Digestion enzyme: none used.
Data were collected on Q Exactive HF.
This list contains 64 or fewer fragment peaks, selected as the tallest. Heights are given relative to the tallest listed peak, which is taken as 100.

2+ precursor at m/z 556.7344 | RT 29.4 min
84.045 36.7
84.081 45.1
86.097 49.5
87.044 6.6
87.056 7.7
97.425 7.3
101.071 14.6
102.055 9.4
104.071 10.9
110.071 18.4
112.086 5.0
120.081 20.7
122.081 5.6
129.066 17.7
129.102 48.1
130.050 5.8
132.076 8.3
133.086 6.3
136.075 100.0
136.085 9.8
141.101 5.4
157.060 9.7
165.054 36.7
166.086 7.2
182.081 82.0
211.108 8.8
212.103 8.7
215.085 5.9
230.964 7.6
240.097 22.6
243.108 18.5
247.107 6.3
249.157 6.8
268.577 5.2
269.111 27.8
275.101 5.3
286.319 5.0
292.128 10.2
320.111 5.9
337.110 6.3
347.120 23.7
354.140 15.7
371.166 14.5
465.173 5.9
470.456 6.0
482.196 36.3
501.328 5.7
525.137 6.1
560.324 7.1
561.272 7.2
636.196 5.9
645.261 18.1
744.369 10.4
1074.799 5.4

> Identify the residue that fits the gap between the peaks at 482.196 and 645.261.
The step is 163.065; tyrosine (Y) has residue mass 163.063 and matches it.

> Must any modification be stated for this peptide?
Yes, the peptide has cyclisation to pyroglutamate on the N-terminus.

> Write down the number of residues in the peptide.
9 residues.

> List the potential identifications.
[Gln->pyro-Glu]-QQNQYQASY (99%)

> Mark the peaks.
y1 +Y (182.08), y2 +S (269.11), b2 +[Gln->pyro-Glu]-QQ (240.10), b3 +N (354.14), b4 +Q (482.20), b5 +Y (645.26), b3-NH3 (337.11), b4-NH3 (465.17), a1 (84.05), a2 (212.10), int(QN) (243.11), int(QY) (292.13), int(QNQ) (371.17), immonium N (87.06), immonium Q (101.07), immonium Y (136.08)

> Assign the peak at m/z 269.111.
At m/z 269.111 the ion is y2, which denotes the last 2 residues (SY), charge 1+.

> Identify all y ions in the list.
y1 and y2.

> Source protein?
Caprin-1 (CAPRIN1, Q14444), residues 537 to 545.

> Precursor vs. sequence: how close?
The error is -2.5 ppm relative to the theoretical m/z of 556.7358.